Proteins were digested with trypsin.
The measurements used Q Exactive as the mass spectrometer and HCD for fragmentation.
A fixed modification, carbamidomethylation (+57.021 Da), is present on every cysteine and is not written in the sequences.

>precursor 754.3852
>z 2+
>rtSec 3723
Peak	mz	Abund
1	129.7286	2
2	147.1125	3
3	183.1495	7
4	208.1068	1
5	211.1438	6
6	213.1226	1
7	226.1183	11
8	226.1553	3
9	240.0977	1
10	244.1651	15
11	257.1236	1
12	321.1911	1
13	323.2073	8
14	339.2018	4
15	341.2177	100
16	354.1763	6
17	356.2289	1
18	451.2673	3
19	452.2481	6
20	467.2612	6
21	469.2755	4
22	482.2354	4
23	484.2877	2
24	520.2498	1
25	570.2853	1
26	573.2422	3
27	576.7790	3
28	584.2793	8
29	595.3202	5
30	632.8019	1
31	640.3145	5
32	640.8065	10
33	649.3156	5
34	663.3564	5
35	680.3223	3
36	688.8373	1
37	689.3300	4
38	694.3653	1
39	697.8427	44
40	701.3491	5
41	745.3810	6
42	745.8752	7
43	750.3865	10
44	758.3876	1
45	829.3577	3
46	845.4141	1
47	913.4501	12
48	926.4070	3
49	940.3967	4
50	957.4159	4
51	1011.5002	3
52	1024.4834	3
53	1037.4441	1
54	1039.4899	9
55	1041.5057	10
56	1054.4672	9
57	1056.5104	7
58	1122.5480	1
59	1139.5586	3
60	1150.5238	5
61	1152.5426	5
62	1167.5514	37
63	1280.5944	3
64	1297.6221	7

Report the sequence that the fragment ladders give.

The precursor appears at m/z 754.3852 with charge 2+; its neutral mass is 1506.756 Da.

The y series goes from the C-terminus, and its starting value is water plus a proton (19.018):
y1 147.1125: +128.0947 = K
y2 244.1651: +97.0526 = P
y3 341.2177: +97.0526 = P
y4 469.2755: +128.0578 = Q
y6 663.3564: +194.0809 = tentatively G + H, order unknown
y7 750.3865: +87.0301 = S
y8 913.4501: +163.0636 = Y
y9 1041.5057: +128.0556 = Q
y11 1297.6221: +256.1164 = possibly Q + Q
What remains between the final y ion and the whole peptide (MH+)? 210.14 = tentatively L/I + P, order unknown

From a start of one proton (1.007), the b ions read from the N-terminal end:
b2 211.1438: +210.1365 = tentatively L/I + P, order unknown
b3 339.2018: +128.0580 = Q
b4 467.2612: +128.0594 = Q
b5 595.3202: +128.0590 = Q
b6 758.3876: +163.0674 = Y
b7 845.4141: +87.0265 = S
b9 1039.4899: +194.0758 = tentatively G + H, order unknown
b10 1167.5514: +128.0615 = Q
Gap from the last b ion to MH+ - H2O: 322.20 = residues left unassigned

Combined: (210.1365 Da)QQQYS(194.0758 Da)QPPK. These steps give only the mass of each gap.

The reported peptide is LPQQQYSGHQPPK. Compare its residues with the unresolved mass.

210.1365 Da is LP, whose residues add up to 210.137.
194.0758 Da is GH, whose residues add up to 194.080.
Peptide mass: 1506.758 Da (calculated).

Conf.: confident, 99%
What each peak is:
341.2177 y3+
697.8427 y12++
1167.5514 b10+
244.1651 y2+
913.4501 y8+
226.1183 int PQ
1041.5057 y9+
750.3865 y7+
640.8065 y11-NH3++
1039.4899 b9+
323.2073 y3-H2O+
584.2793 b10++
745.8752 p-NH3++
1297.6221 y11+
183.1495 a2+
211.1438 b2+
354.1763 int PQQ
452.2481 y4-NH3+
467.2612 b4+
745.3810 p-H2O++
640.3145 y11-H2O++
649.3156 y11++
1152.5426 y10-NH3+
595.3202 b5+
663.3564 y6+
1150.5238 b10-NH3+
339.2018 b3+
469.2755 y4+
689.3300 y12-NH3++
482.2354 int PQQQ
147.1125 y1+
1280.5944 y11-NH3+
1024.4834 y9-NH3+
451.2673 y4-H2O+
226.1553 y2-H2O+
1011.5002 a9+
1139.5586 a10+
576.7790 y10-NH3++
321.1911 b3-H2O+
688.8373 y12-H2O++
845.4141 b7+
632.8019 b11++
758.3876 b6+
520.2498 b9++
257.1236 int QQ